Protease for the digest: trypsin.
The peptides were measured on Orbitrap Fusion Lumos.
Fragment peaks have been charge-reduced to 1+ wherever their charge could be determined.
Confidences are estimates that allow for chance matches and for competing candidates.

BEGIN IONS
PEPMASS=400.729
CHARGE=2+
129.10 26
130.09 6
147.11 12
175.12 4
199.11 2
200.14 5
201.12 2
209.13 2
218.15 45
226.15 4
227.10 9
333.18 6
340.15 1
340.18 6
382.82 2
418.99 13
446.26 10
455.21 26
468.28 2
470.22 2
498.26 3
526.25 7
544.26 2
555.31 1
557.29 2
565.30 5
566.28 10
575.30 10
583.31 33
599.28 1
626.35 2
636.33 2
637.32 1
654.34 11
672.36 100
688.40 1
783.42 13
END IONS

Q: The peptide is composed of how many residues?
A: It has 7 residues.

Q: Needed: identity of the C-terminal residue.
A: K, that is, lysine.

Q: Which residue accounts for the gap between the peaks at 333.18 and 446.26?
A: Spacing 113.08 -> leucine or isoleucine (L/I), residue mass 113.08.

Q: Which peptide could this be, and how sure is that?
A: KPELDAK [very strong]

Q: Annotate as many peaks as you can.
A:
m/z 672.36: y6
m/z 218.15: y2
m/z 583.31: b5
m/z 129.10: y1-H2O
m/z 455.21: internal PELD
m/z 147.11: y1
m/z 654.34: b6
m/z 566.28: b5-NH3
m/z 446.26: y4
m/z 575.30: y5
m/z 227.10: internal PE
m/z 526.25: internal PELDA
m/z 130.09: y1-NH3
m/z 333.18: y3
m/z 340.18: internal PEL
m/z 200.14: y2-H2O
m/z 565.30: b5-H2O
m/z 226.15: b2
m/z 557.29: y5-H2O
m/z 199.11: internal PE-CO
m/z 636.33: b6-H2O
m/z 626.35: a6
m/z 468.28: b4
m/z 201.12: y2-NH3
m/z 209.13: b2-NH3
m/z 637.32: b6-NH3
m/z 555.31: a5